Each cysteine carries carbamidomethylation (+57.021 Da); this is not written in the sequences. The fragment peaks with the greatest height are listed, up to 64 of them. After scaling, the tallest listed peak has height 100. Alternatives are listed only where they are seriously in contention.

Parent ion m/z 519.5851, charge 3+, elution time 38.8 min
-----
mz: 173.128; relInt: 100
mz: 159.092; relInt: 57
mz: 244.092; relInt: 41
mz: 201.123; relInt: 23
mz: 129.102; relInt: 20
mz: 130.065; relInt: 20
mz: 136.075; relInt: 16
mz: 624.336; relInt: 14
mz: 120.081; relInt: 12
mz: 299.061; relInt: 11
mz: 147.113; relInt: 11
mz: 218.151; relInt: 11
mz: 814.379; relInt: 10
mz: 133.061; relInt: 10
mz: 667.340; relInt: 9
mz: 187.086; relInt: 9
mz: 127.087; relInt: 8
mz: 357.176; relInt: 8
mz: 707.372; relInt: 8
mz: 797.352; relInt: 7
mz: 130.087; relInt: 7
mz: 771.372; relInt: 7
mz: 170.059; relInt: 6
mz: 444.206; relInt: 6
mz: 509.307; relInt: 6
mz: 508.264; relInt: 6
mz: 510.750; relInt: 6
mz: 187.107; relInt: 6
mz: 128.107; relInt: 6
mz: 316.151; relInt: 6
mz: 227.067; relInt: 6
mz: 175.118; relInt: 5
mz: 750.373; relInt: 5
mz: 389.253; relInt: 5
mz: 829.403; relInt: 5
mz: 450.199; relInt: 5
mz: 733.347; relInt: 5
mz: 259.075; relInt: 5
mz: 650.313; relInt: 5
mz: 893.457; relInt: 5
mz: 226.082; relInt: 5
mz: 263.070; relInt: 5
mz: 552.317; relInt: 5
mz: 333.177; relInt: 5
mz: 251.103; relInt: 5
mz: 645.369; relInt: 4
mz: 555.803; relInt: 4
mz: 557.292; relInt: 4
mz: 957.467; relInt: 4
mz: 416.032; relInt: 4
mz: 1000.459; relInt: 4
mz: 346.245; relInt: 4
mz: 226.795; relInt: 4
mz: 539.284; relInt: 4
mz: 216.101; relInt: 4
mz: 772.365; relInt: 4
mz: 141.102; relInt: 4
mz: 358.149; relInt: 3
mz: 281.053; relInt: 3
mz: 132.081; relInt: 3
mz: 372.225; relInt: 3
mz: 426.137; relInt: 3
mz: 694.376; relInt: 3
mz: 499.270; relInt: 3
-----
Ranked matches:
- TVDQLWM[+15.9949]DYK[+43.0058]AK (strong, 90%)
Modifications: oxidation on M7 and carbamylation on K10
Calculated mass: 1555.7341 Da
Mass error: -0.4 ppm
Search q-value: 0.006
Stretches of unproven order: T1-V2
Marked peaks: 147.113 -> y1, 218.151 -> y2, 389.253 -> y3, 552.317 -> y4, 667.340 -> y5, 814.379 -> y6, 1000.459 -> y7, 201.123 -> b2, 316.151 -> b3, 444.206 -> b4, 557.292 -> b5, 129.102 -> y1-H2O, 130.087 -> y1-NH3, 372.225 -> y3-NH3, 650.313 -> y5-NH3, 797.352 -> y6-NH3, 539.284 -> b5-H2O, 173.128 -> a2, 216.101 -> int DQ-CO, 244.092 -> int DQ, 263.070 -> int M[+15.9949]D, 357.176 -> int DQL, 426.137 -> int M[+15.9949]DY, 450.199 -> int DYK[+43.0058], 136.075 -> Imm-Y, 159.092 -> Imm-W

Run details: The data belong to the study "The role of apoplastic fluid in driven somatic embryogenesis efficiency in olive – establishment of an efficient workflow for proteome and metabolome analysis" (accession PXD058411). Sample source (organism): Olea europaea subsp. europaea. Proteolysis was carried out with trypsin. The instrument used was Orbitrap Exploris 240.